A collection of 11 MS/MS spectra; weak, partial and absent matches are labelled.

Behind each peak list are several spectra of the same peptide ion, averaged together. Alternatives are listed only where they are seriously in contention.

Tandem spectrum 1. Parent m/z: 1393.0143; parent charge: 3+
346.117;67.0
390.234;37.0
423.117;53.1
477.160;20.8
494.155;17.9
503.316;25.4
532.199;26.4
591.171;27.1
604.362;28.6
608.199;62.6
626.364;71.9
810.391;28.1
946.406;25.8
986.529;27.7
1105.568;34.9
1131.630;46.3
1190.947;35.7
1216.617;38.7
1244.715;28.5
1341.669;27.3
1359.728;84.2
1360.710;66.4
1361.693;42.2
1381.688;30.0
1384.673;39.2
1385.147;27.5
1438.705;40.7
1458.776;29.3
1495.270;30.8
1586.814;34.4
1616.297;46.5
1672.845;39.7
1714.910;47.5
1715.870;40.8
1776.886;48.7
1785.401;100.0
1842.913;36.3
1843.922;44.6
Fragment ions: int(C(cam)AN) 346.117 | y4 390.234 | b3 423.117 | int(MC(cam)AN) 477.160 | b4 494.155 | y5 503.316 | b5-NH3 591.171 | y6 604.362 | b5 608.199 | b8 946.406 | y19^2 986.529 | y11 1131.630 | y23^2 1216.617 | y12 1244.715 | y13 1359.728 | y13+i 1360.710 | y13+2i 1361.693 | y14 1458.776 | y15 1586.814 | y30^2 1616.297 | y31^2 1672.845 | y17 1714.910 | y33-NH3^2 1776.886 | y33^2 1785.401 | y18 1843.922
Putative peptide: MMC(cam)ANPQLNELDNTISEMLKEGAQVDLTANQLTLATAK - probable, 90%
Monoisotopic mass: 4176.0211 Da; Share of listed intensity explained: 70%

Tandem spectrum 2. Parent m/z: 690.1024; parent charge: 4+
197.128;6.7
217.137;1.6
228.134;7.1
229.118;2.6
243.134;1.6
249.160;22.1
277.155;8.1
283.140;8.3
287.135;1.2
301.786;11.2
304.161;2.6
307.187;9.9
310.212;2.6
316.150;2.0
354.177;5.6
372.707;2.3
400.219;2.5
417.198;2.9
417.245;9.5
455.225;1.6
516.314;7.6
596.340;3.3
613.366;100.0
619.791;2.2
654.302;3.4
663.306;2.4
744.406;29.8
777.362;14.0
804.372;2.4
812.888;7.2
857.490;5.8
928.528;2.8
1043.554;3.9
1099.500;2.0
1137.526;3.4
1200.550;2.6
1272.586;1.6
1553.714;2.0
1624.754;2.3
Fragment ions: int(PV) 197.128 | int(ID) 229.118 | int(LE) 243.134 | a2 249.160 | b2 277.155 | int(PAN) 283.140 | y2-NH3 287.135 | y2 304.161 | y5^2 307.187 | int(PVL) 310.212 | int(SID) 316.150 | int(PANA) 354.177 | y6^2 372.707 | y3-NH3 400.219 | int(TSID) 417.198 | y3 417.245 | int(PANAT) 455.225 | y4 516.314 | y5-NH3 596.340 | y5 613.366 | y6 744.406 | y7 857.490 | y8 928.528 | y9 1043.554
Putative peptide: LYPANATTNSSHGVTSIDAIMPVLER - probable, 90%
Monoisotopic mass: 2756.3803 Da; Share of listed intensity explained: 79%

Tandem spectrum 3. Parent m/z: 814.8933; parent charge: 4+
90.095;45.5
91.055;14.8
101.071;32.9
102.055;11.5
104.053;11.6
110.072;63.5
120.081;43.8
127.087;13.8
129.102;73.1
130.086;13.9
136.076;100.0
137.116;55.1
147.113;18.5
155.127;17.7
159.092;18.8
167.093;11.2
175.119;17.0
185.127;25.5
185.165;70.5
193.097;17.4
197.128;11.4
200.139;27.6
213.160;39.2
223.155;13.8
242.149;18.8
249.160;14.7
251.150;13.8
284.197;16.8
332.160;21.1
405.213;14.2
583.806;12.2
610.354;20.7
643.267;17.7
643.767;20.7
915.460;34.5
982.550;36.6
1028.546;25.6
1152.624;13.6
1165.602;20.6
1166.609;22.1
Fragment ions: immonium Q 101.071 | immonium M 104.053 | immonium H 110.072 | immonium F 120.081 | y1-H2O 129.102 | y1-NH3 130.086 | immonium Y 136.076 | y1 147.113 | a2 185.165 | b2 213.160 | b3 284.197 | y10 1152.624
Putative peptide: LVAMGGIGHTSCLYTDQDNQPARVSYFGQK - uncertain, 60%

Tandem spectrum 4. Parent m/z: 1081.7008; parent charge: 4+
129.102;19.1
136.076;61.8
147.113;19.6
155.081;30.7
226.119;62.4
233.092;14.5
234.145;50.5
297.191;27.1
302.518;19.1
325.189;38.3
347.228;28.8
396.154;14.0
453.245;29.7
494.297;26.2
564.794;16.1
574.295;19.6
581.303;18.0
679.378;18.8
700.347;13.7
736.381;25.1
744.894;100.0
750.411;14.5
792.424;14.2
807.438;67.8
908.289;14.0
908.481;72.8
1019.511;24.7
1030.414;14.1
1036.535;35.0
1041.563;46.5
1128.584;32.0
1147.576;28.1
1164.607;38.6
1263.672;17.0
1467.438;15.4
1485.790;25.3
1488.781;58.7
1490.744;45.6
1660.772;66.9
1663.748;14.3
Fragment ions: y1-H2O 129.102 | immonium Y 136.076 | y1 147.113 | int(PG) 155.081 | int(PGA) 226.119 | y2 234.145 | int(PGAV) 325.189 | y3 347.228 | int(PGAVQ) 453.245 | y4 494.297 | y11-NH3^2 574.295 | int(PGAVQQ) 581.303 | y6 679.378 | y15-NH3^2 736.381 | y15^2 744.894 | y7 750.411 | y8 807.438 | y9 908.481 | y10-NH3 1019.511 | b8-H2O 1030.414 | y10 1036.535 | y11-NH3 1147.576 | y11 1164.607 | y12 1263.672 | y15 1488.781
Putative peptide: LN(deam)YQDYSYYSAPSC(cam)GNC(cam)DDNC(cam)ASEPGAVQQTGANAFLSK - uncertain, 60% / LNYQDYSYYSAPSC(cam)GN(deam)C(cam)DDNC(cam)ASEPGAVQQTGANAFLSK - outside chance, 15% / LNYQDYSYYSAPSC(cam)GNC(cam)DDN(deam)C(cam)ASEPGAVQQTGANAFLSK - outside chance, 15%

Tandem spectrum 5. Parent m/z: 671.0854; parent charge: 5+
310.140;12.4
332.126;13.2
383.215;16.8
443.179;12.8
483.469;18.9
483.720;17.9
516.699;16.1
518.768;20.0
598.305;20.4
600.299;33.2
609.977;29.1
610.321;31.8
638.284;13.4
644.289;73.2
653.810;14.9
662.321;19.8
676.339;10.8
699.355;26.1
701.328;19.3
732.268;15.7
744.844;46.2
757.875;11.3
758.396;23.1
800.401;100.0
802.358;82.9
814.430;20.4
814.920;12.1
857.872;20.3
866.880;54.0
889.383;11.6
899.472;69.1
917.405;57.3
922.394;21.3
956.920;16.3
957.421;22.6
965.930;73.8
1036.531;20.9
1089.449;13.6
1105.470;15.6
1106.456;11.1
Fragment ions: b3 332.126 | y3 383.215 | int(PTED) 443.179 | y9^2 518.768 | y5 598.305 | y10^2 600.299 | y17^3 644.289 | y6 699.355 | y12^2 701.328 | y13^2 744.844 | y7 800.401 | y14^2 802.358 | y15-H2O^2 857.872 | y15^2 866.880 | y8 899.472 | y16^2 917.405 | y17-H2O^2 956.920 | y17-NH3^2 957.421 | y17^2 965.930 | y9 1036.531 | b9 1106.456
Putative peptide: MAEEN(deam)KWTDN(deam)AEPTEDSSDYHVTTSQHAR - secure, 99%
Monoisotopic mass: 3350.3906 Da; Share of listed intensity explained: 71%

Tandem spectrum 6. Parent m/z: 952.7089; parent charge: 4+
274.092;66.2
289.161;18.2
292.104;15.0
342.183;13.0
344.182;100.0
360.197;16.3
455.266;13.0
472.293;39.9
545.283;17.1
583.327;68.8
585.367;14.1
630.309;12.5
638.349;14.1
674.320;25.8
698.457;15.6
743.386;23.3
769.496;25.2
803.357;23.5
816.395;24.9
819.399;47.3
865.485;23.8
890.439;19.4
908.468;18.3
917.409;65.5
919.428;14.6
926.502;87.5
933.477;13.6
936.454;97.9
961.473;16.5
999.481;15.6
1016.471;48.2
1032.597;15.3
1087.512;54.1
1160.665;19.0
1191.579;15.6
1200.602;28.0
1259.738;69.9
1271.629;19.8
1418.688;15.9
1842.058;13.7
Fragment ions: y3 289.161 | y4-H2O 342.183 | y4 360.197 | y6 545.283 | y7 674.320 | b7-H2O 743.386 | y8 803.357 | b15^2 816.395 | y9 917.409 | y10 1016.471 | y11 1087.512 | y12 1200.602 | y13 1271.629 | b13 1418.688
Putative peptide: MLVSSDKLSNDPMNVIDWVNMFALAVNEENAAGGR - probable, 90%
Monoisotopic mass: 3806.8066 Da; Share of listed intensity explained: 31%

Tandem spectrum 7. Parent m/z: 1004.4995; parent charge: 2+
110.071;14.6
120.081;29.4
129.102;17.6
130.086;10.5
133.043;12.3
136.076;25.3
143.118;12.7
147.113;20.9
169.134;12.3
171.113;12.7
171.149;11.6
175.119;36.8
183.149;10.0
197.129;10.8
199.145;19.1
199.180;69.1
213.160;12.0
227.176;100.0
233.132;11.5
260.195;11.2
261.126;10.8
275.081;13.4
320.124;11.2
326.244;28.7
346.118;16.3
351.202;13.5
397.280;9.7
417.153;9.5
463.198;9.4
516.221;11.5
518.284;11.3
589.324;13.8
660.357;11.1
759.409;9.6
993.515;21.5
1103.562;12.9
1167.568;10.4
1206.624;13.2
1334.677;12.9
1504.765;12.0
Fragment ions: immonium F 120.081 | y1 175.119 | b2-CH4SO 197.129 | a2 233.132 | b2 261.126 | y7 759.409 | y9 993.515 | y11 1206.624 | y12 1334.677 | y14 1504.765
Putative peptide: M(ox)LN(deam)QGLQNVSFGQVNSVR - probable, 90%
Monoisotopic mass: 2006.9844 Da; Share of listed intensity explained: 23%

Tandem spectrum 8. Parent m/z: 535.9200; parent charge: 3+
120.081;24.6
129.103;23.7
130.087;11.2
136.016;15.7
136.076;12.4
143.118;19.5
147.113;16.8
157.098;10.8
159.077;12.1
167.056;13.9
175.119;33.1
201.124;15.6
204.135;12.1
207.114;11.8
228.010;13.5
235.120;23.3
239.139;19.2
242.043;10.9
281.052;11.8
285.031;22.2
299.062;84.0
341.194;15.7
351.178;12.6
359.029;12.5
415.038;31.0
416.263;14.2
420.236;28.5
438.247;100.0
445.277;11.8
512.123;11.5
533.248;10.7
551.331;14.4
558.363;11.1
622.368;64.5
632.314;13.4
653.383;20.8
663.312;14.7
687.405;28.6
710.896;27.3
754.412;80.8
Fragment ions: y1-H2O 129.103 | y1-NH3 130.087 | y1 147.113 | y2 204.135 | y3 341.194 | y4-H2O 420.236 | y4 438.247 | b5-H2O 512.123 | y5 551.331 | y6 622.368
Putative peptide: M(ox)GS(ph)TGIGNGIAIPHGK - favoured, 65% / M(ox)GST(ph)GIGNGIAIPHGK - outside chance, 25%

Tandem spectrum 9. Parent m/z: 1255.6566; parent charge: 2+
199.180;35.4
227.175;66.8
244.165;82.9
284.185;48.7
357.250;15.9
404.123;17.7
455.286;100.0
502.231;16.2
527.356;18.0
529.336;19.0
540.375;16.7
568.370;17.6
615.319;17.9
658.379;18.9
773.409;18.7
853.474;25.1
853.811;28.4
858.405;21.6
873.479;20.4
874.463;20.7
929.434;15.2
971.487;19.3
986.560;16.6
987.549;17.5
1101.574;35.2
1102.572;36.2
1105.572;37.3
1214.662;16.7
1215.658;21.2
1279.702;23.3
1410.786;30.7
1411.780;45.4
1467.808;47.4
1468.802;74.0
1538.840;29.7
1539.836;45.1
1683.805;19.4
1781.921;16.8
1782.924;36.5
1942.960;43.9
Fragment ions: a2 199.180 | b2 227.175 | y2 244.165 | y3 357.250 | int(C(cam)GGE) 404.123 | b4 455.286 | int(IDIC(cam)) 502.231 | y5 529.336 | a5 540.375 | b5 568.370 | y6 658.379 | y7 773.409 | y8 874.463 | b9 971.487 | y9 987.549 | y10 1102.572 | y11 1215.658 | y13 1411.780 | y14 1468.802 | y15 1539.836 | y18 1782.924 | y19 1942.960
Putative peptide: LLIDIC(cam)GGEAGPVIDITN(deam)EATLPK - secure, 99%
Monoisotopic mass: 2509.2986 Da; Share of listed intensity explained: 63%

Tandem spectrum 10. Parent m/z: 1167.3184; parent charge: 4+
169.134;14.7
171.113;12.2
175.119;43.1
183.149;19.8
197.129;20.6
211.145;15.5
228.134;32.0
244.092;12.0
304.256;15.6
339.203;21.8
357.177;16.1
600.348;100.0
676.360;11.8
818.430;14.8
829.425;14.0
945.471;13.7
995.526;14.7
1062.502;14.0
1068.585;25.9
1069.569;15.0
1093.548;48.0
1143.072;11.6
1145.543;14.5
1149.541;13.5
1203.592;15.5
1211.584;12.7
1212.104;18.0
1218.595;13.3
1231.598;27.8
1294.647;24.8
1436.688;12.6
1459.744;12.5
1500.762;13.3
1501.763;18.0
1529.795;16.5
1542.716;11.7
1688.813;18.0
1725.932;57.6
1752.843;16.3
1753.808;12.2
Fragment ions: y1 175.119 | int(EQV) 357.177 | y5 600.348 | y7 829.425 | y29^3 1068.585 | y20^2 1093.548 | y21^2 1143.072 | y22^2 1211.584 | y22^2+i 1212.104 | y33^3 1218.595 | y35^3 1294.647 | y32-H2O^2 1752.843
Putative peptide: LN(deam)EAEQVLDMFGDHFGLN(deam)IVHVPAEDRFLSALAGENDPEAKR - uncertain, 40% / LNEAEQVLDMFGDHFGLN(deam)IVHVPAEDRFLSALAGEN(deam)DPEAKR - outside chance, 15%

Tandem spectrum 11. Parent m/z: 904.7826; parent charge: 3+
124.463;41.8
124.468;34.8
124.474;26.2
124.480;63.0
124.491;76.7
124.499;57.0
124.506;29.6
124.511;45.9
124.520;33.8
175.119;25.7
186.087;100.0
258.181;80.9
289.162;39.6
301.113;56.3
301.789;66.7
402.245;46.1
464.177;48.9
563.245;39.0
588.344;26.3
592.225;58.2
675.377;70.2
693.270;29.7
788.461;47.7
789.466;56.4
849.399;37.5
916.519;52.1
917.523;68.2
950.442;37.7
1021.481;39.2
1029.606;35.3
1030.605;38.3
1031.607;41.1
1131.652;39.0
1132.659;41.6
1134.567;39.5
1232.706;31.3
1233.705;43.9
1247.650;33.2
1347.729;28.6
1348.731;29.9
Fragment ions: y1 175.119 | y2 289.162 | y3 402.245 | y5 588.344 | y6 675.377 | y7 788.461 | y8 916.519 | y9 1029.606 | y9+i 1030.605 | y9+2i 1031.607
Putative peptide: MGRFLGEIMTN(deam)N(deam)DTTLQLSSVLNR - probable, 85%
Monoisotopic mass: 2711.3259 Da; Share of listed intensity explained: 23%

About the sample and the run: Taxonomy: Escherichia coli. Method used for fragmentation: HCD.